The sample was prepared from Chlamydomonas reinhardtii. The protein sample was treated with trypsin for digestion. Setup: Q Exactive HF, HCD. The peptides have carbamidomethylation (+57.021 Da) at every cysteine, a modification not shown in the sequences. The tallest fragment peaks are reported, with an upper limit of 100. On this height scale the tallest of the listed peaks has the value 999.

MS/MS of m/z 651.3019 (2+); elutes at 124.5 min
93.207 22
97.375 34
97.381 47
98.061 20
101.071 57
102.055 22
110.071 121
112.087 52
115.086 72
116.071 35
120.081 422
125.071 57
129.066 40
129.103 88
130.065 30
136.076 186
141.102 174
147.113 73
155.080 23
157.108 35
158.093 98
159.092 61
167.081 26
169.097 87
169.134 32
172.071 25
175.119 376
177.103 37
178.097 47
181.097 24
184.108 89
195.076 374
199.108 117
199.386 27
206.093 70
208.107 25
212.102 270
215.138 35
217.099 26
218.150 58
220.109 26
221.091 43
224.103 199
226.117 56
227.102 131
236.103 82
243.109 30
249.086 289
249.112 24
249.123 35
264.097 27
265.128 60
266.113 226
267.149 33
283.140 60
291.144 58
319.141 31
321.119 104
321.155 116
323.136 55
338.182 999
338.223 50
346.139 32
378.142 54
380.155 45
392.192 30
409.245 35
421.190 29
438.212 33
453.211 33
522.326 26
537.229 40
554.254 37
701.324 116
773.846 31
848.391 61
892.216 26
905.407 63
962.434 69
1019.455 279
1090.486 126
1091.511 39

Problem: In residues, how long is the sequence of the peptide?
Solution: Residues: 12.

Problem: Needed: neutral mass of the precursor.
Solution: 1300.589 Da, which is the difference m/z − 1.00728 multiplied by 2.

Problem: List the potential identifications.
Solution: NPAGGGFFTDYR (0.99)

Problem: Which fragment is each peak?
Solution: int. AG-CO (101.07) | imm R-NH3 (112.09) | imm F (120.08) | int. AG (129.07) | imm Y (136.08) | int. PA-CO (141.10) | y1-H2O (157.11) | y1-NH3 (158.09) | int. PA (169.10) | int. GGG (172.07) | y1 (175.12) | a2 (184.11) | b2-NH3 (195.08) | b2 (212.10) | int. PAG (226.12) | int. AGGG (243.11) | int. FT (249.12) | b3-H2O (265.13) | b3-NH3 (266.11) | b3 (283.14) | int. GGGF (319.14) | y2-NH3 (321.16) | b4-NH3 (323.14) | y2 (338.18) | b5-NH3 (380.16) | y3 (453.21) | y4-NH3 (537.23) | y4 (554.25) | y5 (701.32) | y6 (848.39) | y7 (905.41) | y8 (962.43) | y9 (1019.46) | y10 (1090.49)